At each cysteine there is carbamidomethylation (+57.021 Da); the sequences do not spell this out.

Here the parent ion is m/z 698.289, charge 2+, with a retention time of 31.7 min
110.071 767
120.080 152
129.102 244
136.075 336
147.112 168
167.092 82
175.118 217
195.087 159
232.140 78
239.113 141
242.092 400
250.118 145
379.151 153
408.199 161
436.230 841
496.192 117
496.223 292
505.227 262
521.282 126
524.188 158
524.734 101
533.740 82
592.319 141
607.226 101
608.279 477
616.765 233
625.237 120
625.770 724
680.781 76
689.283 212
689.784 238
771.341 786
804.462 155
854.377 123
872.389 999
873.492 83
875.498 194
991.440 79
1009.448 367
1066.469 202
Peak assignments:
m/z 110.071: imm(H)
m/z 120.080: imm(F)
m/z 136.075: imm(Y)
m/z 167.092: int. GH-CO
m/z 175.118: y1
m/z 195.087: int. GH
m/z 232.140: y2
m/z 239.113: int. HT
m/z 436.230: y4
m/z 496.192: a4
m/z 496.223: y9-H2O++
m/z 505.227: y9++
m/z 524.188: b4
m/z 524.734: y10-H2O++
m/z 533.740: y10++
m/z 607.226: b5-H2O
m/z 608.279: y6
m/z 625.237: b5
m/z 689.283: prec-H2O++
m/z 689.784: prec-H2O++ 13C
m/z 771.341: y7
m/z 854.377: y8-H2O
m/z 872.389: y8
m/z 991.440: y9-H2O
m/z 1009.448: y9
m/z 1066.469: y10
Best match: [+27.9949]-DWGHTYGDGFGR
Est. probability: 85%
Also possible: something unlisted (15%)
Intensity explained: 71%
Bonds covered: 8 of 11
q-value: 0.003
Residues whose order the peaks leave open: D1-W2, G7-D8, G9-F10

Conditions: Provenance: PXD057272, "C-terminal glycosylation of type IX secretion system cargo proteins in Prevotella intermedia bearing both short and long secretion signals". Sample origin: Prevotella intermedia ATCC 25611 = DSM 20706. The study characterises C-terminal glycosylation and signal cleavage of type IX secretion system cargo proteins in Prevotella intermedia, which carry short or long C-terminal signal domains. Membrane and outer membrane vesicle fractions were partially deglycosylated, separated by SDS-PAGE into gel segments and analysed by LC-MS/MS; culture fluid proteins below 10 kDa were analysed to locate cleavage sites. The sample: strain: ATCC 25611; medium: brain-heart infusion and tryptic soy broth with hemin, vitamin K and cysteine; time: 24 h growth. The proteins had been digested by trypsin. Mass spectrometer used: Orbitrap Fusion Lumos.